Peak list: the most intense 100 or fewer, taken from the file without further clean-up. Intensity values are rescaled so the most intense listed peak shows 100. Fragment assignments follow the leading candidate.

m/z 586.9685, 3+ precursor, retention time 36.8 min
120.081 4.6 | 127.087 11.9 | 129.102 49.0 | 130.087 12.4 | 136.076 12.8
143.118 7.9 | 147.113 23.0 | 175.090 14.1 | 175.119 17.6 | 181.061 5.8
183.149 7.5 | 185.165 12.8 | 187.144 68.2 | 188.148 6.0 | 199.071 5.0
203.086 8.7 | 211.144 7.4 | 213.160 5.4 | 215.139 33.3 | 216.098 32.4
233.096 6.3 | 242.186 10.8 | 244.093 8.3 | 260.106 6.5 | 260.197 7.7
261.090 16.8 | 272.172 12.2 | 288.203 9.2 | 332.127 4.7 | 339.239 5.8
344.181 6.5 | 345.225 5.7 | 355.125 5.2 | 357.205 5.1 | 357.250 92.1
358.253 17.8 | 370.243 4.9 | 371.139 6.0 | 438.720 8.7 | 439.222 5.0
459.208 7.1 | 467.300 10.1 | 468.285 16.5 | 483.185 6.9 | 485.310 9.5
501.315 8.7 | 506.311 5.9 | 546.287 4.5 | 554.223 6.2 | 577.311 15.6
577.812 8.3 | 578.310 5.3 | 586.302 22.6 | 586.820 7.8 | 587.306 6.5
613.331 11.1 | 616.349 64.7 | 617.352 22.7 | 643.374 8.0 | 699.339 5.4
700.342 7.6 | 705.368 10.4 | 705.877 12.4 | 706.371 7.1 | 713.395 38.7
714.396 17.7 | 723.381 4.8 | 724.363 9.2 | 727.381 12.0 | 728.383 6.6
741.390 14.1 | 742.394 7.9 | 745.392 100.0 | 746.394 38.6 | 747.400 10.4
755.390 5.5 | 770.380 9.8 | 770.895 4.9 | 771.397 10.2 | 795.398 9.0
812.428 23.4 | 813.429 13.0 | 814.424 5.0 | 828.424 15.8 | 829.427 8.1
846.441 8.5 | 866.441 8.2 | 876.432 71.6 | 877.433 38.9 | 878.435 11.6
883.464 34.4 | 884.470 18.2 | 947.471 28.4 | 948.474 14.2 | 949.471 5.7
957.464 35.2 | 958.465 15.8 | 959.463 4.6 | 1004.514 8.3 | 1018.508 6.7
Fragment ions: y1-H2O = 129.102; y1-NH3 = 130.087; a1 = 143.118; y1 = 147.113; internal-AM-CO = 175.090; internal-PL-CO = 183.149; internal-AM = 203.086; internal-PL = 211.144; internal-QD-CO = 216.098; internal-ME-CO = 233.096; y2-H2O = 242.186; internal-QD = 244.093; internal-MQ = 260.106; y2 = 260.197; internal-ME = 261.090; internal-AME = 332.127; y3-H2O = 339.239; y3 = 357.250; y3 13C = 358.253; b3 = 370.243; y7^2 = 438.720; y7^2 13C = 439.222; y4-H2O = 467.300; y4-NH3 = 468.285; y4 = 485.310; y5 = 616.349; y5 13C = 617.352; a7 = 713.395; a7 13C = 714.396; b7-H2O = 723.381; b7-NH3 = 724.363; y6-H2O = 727.381; y6-H2O 13C = 728.383; b7 = 741.390; b7 13C = 742.394; y6 = 745.392; y6 13C = 746.394; y6 13C2 = 747.400; b8-NH3 = 795.398; b8 = 812.428; b8 13C = 813.429; b9-NH3 = 866.441; y7 = 876.432; y7 13C = 877.433; y7 13C2 = 878.435; b9 = 883.464; b9 13C = 884.470; y8 = 947.471; y8 13C = 948.474; y8 13C2 = 949.471; y9 = 1018.508
Sequence: (+42.01)-KAKAQDGAAMEMQPLK
Match probability: 0.95
Modifications: acetylation on the N-terminus | Precursor error: +1.8 ppm | Share of listed intensity explained: 66% | Cleavages seen: 10 of 15 | From protein: Plasma membrane calcium-transporting ATPase 1 (ATP2B1, P20020) | Residues: 322-337 | Precursor neutral mass: 1757.884 Da | Residues whose order the peaks leave open: K1-K3, A4-G7

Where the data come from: The biological source of the sample is Homo sapiens. Ion dissociation was performed by HCD.